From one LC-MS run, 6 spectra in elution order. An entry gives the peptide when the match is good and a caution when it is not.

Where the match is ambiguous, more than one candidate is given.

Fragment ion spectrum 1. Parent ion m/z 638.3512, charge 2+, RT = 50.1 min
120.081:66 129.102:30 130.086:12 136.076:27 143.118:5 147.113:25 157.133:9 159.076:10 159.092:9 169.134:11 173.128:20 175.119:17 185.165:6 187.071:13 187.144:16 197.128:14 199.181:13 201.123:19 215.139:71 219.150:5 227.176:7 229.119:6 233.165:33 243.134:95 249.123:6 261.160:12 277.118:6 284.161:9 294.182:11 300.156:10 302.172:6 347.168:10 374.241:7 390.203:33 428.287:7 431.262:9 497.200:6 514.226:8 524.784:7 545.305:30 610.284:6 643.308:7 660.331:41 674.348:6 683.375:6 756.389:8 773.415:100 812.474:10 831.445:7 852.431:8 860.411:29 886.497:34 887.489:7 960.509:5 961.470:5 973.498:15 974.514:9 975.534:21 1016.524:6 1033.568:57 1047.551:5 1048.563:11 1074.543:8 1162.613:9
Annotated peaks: 147.113: y1 +K; 374.241: y3 +NL; 431.262: y4 +G; 545.305: y5 +N; 674.348: y6 +Q(deam); 886.497: y8 +VL; 1033.568: y9 +F; 1162.613: y10 +E; 243.134: b2 +LE; 390.203: b3 +F; 129.102: y1-H2O; 130.086: y1-NH3; 215.139: a2; 249.123: internal EF-CO; 277.118: internal EF; 120.081: immonium F
Peptide: LEFVLQ(deam)NGNLK, moderate or LEFVLQN(deam)GNLK, very weak or LEFLVQ(deam)NGNLK, very weak

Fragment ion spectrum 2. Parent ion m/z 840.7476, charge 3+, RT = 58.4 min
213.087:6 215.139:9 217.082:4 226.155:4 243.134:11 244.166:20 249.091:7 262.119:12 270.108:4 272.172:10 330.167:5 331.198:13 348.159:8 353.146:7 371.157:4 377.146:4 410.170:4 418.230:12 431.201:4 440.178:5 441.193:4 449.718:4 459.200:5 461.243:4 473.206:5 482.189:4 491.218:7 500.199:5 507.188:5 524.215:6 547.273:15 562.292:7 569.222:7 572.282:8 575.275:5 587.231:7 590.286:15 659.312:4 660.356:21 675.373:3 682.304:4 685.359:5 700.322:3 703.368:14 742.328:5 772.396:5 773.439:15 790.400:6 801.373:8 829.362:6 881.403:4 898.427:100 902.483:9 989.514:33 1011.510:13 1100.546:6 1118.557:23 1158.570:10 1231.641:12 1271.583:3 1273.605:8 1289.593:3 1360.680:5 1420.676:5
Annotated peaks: 244.166: y2 +PK; 331.198: y3 +S; 1118.557: y10; 1231.641: y11 +L; 1360.680: y12 +E; 243.134: b2 +LE; 491.218: b4 +TM(ox); 590.286: b5 +V; 703.368: b6 +I; 790.400: b7 +S; 1289.593: b12; 226.155: y2-H2O; 1100.546: y10-H2O; 473.206: b4-H2O; 685.359: b6-H2O; 772.396: b7-H2O; 1271.583: b12-H2O; 215.139: a2; 562.292: a5; 675.373: a6; 270.108: internal PDG; 330.167: internal SEI; 348.159: internal TM(ox)V; 371.157: internal PDGT; 461.243: internal TM(ox)VI; 500.199: internal PDGTE
Peptide: LETM(ox)VISPDGTELDSEIIETSPK, strong
Calculated mass: 2519.2200 Da | Mass error: +0.4 ppm | Explained intensity: 34% | Residues whose order the peaks leave open: L1-E2, T3-M4, P8-T11, D14-T20, P22-K23

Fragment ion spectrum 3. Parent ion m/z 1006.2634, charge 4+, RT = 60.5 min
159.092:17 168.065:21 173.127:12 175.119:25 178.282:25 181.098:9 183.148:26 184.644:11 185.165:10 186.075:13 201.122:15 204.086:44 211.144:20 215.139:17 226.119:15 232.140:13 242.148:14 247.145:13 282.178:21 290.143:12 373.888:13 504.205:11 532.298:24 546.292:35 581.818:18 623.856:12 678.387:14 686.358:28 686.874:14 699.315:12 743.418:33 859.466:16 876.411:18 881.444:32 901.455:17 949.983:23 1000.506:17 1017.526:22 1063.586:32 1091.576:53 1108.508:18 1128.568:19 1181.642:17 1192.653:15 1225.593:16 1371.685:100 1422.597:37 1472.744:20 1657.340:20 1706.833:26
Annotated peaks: 859.466: y7; 1017.526: y9 +TG; 1371.685: y12 +PQE; 686.358: y12²⁺; 1472.744: y13 +T; 1706.833: y15 +SF; 881.444: b8; 1091.576: b10 +PL; 546.292: b10²⁺; 686.874: b13²⁺ +PLA; 743.418: b14²⁺ +L; 215.139: y4-NH3²⁺; 1000.506: y9-NH3; 1128.568: y10-H2O; 949.983: b18-NH3²⁺; 1063.586: a10; 173.127: internal LS-CO; 183.148: internal PL-CO; 201.122: internal LS; 211.144: internal PL; 226.119: internal PQ; 247.145: internal FV; 282.178: internal PLA
Peptide: RPSGKPEEPLPLALNSDNTLSVSFTPQETGEHFVTVK, strong
Calculated mass: 4021.0433 Da | Mass error: -4.7 ppm | Explained intensity: 56% | Residues whose order the peaks leave open: R1-E8, P9-L10, P11-A13, N15-V22, S23-F24, P26-E28, T29-G30, E31-K37

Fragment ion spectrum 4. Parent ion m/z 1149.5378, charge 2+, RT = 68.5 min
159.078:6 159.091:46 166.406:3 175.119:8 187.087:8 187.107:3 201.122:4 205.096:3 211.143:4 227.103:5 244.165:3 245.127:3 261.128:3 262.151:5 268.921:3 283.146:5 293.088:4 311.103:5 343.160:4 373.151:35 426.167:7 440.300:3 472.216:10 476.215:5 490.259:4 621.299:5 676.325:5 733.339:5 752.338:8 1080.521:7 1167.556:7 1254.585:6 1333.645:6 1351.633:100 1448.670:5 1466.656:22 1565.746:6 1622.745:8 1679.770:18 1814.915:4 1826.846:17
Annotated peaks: no ion series assigned
Peptide: unknown

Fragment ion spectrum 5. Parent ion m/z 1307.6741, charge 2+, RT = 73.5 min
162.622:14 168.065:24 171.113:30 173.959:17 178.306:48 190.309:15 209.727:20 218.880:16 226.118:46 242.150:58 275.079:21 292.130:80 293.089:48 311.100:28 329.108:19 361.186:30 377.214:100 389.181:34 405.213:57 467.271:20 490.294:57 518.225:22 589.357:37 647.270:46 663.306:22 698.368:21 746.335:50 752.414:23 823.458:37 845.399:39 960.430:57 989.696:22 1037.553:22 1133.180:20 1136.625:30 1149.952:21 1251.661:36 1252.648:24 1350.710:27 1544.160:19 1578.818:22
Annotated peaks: 490.294: y4; 589.357: y5 +V; 752.414: y6 +Y; 823.458: y7 +A; 1037.553: y9 +VN(deam); 1136.625: y10 +V; 1251.661: y11 +D; 1350.710: y12 +V; 1578.818: y14 +EV; 171.113: b2 +IG; 242.150: b3 +A; 405.213: b4 +Y; 226.118: internal PGA; 292.130: internal GAY; 389.181: internal PGAY; 518.225: internal PGAYE; 647.270: internal PGAYEE
Peptide: IGAYLPGAYEEVVDVVN(deam)AYVLTEK isolated at M+1, strong
Calculated mass: 2612.3262 Da | Explained intensity: 48% | Residues whose order the peaks leave open: I1-G2, L5-E10, E11-V12, V16-N17, L21-K24

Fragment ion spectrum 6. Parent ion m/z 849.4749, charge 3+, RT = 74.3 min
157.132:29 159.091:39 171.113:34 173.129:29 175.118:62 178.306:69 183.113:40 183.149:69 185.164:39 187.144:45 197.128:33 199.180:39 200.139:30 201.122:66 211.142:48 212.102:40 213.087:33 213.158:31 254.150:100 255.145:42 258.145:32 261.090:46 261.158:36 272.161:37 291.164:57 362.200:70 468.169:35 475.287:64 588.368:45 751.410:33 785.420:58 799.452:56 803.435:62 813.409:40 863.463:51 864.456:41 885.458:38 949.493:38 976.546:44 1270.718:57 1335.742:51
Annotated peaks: 291.164: y3 +GSK; 362.200: y4 +A; 475.287: y5 +L; 588.368: y6 +L; 863.463: y8 +M(ox)Q; 976.546: y9 +I; 272.161: b3 +GTL; 254.150: b3-H2O; 258.145: internal GIS
Peptide: GTLMELGISPIVTSGLIM(ox)QLLAGSK isolated at M+1, strong
Calculated mass: 2544.3907 Da | Explained intensity: 26% | Residues whose order the peaks leave open: G1-L3, M4-L16, M18-Q19, G23-K25

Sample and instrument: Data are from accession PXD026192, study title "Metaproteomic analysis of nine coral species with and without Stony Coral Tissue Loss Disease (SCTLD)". Metaproteomic survey of the coral holobiont in nine reef-building coral species sampled as apparently healthy colonies or colonies with Stony Coral Tissue Loss Disease (SCTLD), to find molecular traits of disease progression shared across species. The runs here cover six species. Experimental condition: organism: Meandrina meandrites; material: coral nubbin (tissue with skeleton). Digestion of the proteins employed trypsin. The measurements were made on Orbitrap Fusion Lumos.